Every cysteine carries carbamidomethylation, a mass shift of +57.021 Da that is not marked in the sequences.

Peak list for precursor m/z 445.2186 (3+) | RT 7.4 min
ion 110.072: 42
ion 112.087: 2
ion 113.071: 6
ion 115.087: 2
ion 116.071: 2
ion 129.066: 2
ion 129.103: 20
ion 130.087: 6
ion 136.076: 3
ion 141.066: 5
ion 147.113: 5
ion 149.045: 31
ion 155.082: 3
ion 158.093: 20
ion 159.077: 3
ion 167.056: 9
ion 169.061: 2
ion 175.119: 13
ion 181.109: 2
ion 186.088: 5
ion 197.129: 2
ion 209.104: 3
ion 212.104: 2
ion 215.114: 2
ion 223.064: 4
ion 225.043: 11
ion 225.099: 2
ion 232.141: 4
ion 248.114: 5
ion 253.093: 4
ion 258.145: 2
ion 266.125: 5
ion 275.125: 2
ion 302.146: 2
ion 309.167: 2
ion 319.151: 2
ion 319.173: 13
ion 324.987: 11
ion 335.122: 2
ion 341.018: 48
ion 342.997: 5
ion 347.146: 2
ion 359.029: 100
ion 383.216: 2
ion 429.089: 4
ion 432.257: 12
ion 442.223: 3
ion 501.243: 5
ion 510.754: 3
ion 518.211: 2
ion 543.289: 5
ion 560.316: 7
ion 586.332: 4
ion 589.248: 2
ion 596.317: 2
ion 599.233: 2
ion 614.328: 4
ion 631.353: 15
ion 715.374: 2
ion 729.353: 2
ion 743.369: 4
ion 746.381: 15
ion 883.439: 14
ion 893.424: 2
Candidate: NAGAHHDAQLSGR, probability 99%
Elemental formula: C53H84N22O19
Calculated mass: 1332.6283 Da
Precursor error: +4.2 ppm
Share of listed intensity explained: 36%
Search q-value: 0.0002
Source protein: Isoform 2 of Band 4.1-like protein 5 (Epb41l5, Q8BGS1-2)
Organism: Mus musculus
Neutral mass: 1332.634 Da
Stretches of unproven order: N1-A2, G3-A4
Fragment assignments:
- y_1, 175.119
- y_2, 232.141
- y_3, 319.173
- y_4, 432.257
- y_5, 560.316
- y_6, 631.353
- y_7, 746.381
- y_8, 883.439
- y_8++, 442.223
- y_9++, 510.754
- b_2, 186.088
- y_3-NH3, 302.146
- y_5-NH3, 543.289
- y_6-NH3, 614.328
- y_7-NH3, 729.353
- b_2-NH3, 169.061
- b_3-H2O, 225.099
- a_2, 158.093
- a_3, 215.114
- internal LSG, 258.145
- internal GAH, 266.125
- imm. H, 110.072
- imm. R-NH3, 112.087

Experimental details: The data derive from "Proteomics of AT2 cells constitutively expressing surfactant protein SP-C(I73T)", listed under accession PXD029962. Sample organism: Mus musculus. Enzyme used for proteolysis: trypsin. Instrument and fragmentation method: Q Exactive HF, HCD.